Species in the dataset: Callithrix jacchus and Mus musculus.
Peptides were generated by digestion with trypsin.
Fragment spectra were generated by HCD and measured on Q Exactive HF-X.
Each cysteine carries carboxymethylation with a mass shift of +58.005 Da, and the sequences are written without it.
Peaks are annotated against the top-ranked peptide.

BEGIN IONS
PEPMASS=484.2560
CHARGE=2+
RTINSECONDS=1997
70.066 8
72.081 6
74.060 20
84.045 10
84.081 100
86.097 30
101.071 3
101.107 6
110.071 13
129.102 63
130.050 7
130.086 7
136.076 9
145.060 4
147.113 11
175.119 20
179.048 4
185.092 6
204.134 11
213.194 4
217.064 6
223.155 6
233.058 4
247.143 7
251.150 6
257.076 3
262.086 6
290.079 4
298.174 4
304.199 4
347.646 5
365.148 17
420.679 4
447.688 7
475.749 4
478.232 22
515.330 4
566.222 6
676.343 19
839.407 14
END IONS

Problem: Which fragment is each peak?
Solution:
- y1+, 175.119
- y4+, 515.330
- y5+, 676.343
- y6+, 839.407
- a1+, 101.107
- parent-NH3++, 475.749
- Imm-V, 72.081
- Imm-Q-NH3, 84.045
- Imm-K-NH3, 84.081
- Imm-L/I, 86.097
- Imm-Q, 101.071
- Imm-Y, 136.076

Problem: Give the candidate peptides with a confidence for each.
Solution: {"KYCQVIR": "99%"}

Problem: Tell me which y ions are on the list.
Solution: y1, y4, y5 and y6.

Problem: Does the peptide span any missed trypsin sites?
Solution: Missed after K1; count 1.